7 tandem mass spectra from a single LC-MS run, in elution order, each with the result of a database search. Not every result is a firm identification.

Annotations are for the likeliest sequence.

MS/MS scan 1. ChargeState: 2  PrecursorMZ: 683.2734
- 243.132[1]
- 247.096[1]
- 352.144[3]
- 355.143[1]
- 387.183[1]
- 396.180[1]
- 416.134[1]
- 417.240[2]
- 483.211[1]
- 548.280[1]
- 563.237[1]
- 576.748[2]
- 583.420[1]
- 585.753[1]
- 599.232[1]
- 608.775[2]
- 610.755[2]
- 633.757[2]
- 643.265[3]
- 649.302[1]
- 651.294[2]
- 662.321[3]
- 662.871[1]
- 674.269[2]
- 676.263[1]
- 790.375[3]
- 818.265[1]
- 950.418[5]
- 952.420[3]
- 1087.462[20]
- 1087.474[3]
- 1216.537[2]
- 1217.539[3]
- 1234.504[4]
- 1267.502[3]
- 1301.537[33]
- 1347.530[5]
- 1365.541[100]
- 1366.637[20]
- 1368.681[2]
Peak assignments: 387.18 [y6-NH3++]; 416.13 [b3]; 417.24 [y3]; 548.28 [y4]; 662.32 [y5]; 674.27 [parent-H2O++]; 790.38 [y6]; 818.27 [b6]; 950.42 [y7]; 1087.47 [y8]; 1234.50 [y9]; 1365.54 [parent]
Top hit: MM(+15.99)HC(+57.02)QNMLER
Probability correct: 0.75
Runners-up: M(+15.99)MHC(+57.02)QNMLER 0.15

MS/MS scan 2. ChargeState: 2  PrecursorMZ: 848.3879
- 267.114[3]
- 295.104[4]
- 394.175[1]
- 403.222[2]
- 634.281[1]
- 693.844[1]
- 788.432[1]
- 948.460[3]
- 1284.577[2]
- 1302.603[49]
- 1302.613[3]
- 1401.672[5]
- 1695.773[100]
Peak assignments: 267.11 [a2]; 394.18 [b3]; 403.22 [y3]; 788.43 [y7]; 948.46 [y8]; 1284.58 [y11-H2O]; 1302.61 [y11]; 1401.67 [y12]; 1695.77 [parent]
Top hit: YMVPQEC(+57.02)GAKEEVR
Probability correct: 0.90
Precursor error: -8.5 ppm | Backbone bonds with an ion: 5 of 13

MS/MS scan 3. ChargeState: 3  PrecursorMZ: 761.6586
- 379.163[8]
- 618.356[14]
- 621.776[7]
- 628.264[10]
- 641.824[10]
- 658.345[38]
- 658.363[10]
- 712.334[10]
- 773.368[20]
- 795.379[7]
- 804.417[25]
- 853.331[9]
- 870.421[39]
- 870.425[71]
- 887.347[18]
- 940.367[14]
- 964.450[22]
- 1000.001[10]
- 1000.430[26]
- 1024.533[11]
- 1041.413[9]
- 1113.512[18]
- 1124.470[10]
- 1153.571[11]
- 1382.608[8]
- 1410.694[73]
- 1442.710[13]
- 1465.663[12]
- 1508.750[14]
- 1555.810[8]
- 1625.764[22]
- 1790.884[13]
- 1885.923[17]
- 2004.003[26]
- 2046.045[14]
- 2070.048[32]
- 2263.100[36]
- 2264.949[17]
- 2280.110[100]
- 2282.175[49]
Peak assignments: 621.78 [b11++]; 853.33 [y7]; 887.35 [b8]; 940.37 [y8]; 1000.43 [b9]; 1041.41 [y9]; 1113.51 [b10]
Top hit: DHEGFSVDIIETSSDDC(+57.02)QTK
Probability correct: 0.90
Precursor error: -4.6 ppm | Backbone bonds with an ion: 6 of 19
Probably co-isolated: FETLQLHVGQEQPDPVTDAR (3+), giving 658.35 [y6]; 870.43 [y8]; 1410.69 [b12]; 2004.00 [y18]

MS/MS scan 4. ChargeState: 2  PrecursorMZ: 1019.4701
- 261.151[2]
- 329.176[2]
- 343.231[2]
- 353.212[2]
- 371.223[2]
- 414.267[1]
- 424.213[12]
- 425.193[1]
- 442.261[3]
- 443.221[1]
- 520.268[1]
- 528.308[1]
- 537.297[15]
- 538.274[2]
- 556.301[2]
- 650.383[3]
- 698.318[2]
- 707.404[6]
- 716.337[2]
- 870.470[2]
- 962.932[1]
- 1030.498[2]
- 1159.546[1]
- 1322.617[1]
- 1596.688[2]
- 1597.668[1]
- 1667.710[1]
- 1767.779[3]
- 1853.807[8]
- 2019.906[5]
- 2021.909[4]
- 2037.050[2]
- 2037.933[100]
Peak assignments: 261.15 [y2]; 343.23 [a4]; 353.21 [b4-H2O]; 371.22 [b4]; 414.27 [a5]; 424.21 [y3]; 442.26 [b5]; 520.27 [y4-NH3]; 528.31 [a6]; 537.30 [y4]; 556.30 [b6]; 650.38 [y5]; 698.32 [b7-H2O]; 707.40 [y6]; 716.34 [b7]; 870.47 [y7]; 962.93 [y16++]; 1030.50 [y8]; 1159.55 [y9]; 1322.62 [y10]; 1596.69 [y12]; 1597.67 [b14-NH3]; 1667.71 [y13]; 1853.81 [y15]; 2037.93 [parent]
Top hit: IASVANC(+57.02)YEC(+57.02)YGIIYNK
Probability correct: 0.99
Precursor error: -3.9 ppm | Backbone bonds with an ion: 14 of 16

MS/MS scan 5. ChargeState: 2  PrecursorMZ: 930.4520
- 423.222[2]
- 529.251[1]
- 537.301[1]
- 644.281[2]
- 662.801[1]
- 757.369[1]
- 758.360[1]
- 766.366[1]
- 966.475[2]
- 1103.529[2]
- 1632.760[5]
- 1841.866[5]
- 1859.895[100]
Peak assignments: 423.22 [y3]; 529.25 [b5]; 644.28 [b6]; 662.80 [b12++]; 757.37 [b7]; 766.37 [y13++]; 966.48 [y8]; 1103.53 [y9]; 1632.76 [y14]; 1859.90 [parent]
Top hit: NLTAEDIHDSVELFEK
Probability correct: 0.90
Precursor error: -2.9 ppm | Backbone bonds with an ion: 8 of 15

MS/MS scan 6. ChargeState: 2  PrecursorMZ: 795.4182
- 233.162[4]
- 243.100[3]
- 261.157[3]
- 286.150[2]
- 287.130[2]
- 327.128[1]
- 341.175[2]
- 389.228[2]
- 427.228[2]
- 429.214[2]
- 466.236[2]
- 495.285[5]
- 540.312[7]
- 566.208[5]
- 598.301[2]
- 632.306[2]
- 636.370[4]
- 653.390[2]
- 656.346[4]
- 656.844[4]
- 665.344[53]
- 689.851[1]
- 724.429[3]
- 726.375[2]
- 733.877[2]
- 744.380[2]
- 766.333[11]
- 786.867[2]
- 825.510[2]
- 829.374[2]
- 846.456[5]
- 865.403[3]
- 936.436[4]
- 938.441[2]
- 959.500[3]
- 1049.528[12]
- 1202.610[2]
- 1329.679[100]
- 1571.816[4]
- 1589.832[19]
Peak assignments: 233.16 [a2]; 261.16 [b2]; 656.35 [y12-H2O++]; 656.84 [y12-NH3++]; 665.34 [y12++]; 726.38 [b7-H2O]; 744.38 [b7]; 846.46 [y7]; 959.50 [b9]; 1329.68 [y12]; 1589.83 [parent]
Top hit: FLPDGTISQEILEK
Probability correct: 0.60

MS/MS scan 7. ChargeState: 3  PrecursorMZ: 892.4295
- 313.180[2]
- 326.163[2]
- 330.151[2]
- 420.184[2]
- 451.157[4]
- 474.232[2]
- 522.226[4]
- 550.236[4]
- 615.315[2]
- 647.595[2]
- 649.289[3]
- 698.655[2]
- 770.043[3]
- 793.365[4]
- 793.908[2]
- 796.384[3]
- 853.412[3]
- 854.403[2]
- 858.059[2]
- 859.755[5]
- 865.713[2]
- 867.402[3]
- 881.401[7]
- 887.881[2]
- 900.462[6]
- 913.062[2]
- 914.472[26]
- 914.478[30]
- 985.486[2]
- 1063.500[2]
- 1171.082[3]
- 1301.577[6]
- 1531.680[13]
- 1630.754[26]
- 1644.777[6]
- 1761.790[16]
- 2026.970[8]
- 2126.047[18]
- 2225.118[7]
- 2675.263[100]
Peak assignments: 451.16 [b4]; 550.24 [b5]; 649.29 [b6]; 853.41 [y15++]; 881.40 [b16++]; 914.48 [y8]; 1531.68 [b14]; 1630.75 [b15]; 1761.79 [b16]; 2026.97 [y18]; 2126.05 [y19]; 2225.12 [y20]; 2675.26 [parent]
Top hit: FGMDVVLAHPEGYDVMPEVEEIAK
Probability correct: 0.90
Precursor error: +0.3 ppm | Backbone bonds with an ion: 7 of 23

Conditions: Proteins were cut into peptides with trypsin.